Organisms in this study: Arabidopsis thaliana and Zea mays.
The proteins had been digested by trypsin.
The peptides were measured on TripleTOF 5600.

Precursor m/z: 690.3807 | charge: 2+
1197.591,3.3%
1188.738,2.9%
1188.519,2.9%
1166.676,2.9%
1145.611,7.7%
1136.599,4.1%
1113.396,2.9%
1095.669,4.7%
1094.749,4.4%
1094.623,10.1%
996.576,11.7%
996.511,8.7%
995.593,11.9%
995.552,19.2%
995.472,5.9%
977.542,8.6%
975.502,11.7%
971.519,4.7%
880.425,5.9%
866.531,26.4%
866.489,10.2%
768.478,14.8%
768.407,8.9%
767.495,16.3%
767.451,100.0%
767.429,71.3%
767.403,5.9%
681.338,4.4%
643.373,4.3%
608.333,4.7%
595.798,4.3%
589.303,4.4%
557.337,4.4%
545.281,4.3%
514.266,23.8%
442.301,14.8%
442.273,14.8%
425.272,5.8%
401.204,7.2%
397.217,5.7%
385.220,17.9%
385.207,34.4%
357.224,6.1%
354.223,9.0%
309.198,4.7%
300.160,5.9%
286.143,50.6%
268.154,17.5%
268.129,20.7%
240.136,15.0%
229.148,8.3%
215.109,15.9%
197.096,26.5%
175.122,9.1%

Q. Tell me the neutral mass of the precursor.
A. 1378.747 Da, calculated as (m/z − 1.00728) × 2.

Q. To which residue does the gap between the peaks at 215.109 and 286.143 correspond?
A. The gap comes to 71.034. The residue that fits is alanine (A), residue mass 71.037.

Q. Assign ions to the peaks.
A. 175.122 (y1 +R), 442.273 (y4 +APV), 767.451 (y7 +PVE), 866.489 (y8 +V), 995.552 (y9 +E), 1094.623 (y10 +V), 215.109 (b2 +(ac)-AT), 286.143 (b3 +A), 385.207 (b4 +V), 514.266 (b5 +E), 354.223 (y3-NH3), 977.542 (y9-H2O), 197.096 (b2-H2O), 268.129 (b3-H2O), 300.160 (AVE internal), 397.217 (PVEA internal), 401.204 (TAVE internal)

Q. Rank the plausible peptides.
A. (ac)-ATAVEVPVEAPVR
Confidence in the match: almost certain
Other possibilities: none

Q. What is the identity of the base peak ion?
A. m/z 767.451 = y7; the last 7 residues (PVEAPVR), charge 1+.

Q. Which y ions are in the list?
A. y1, y4, y7, y8, y9 and y10.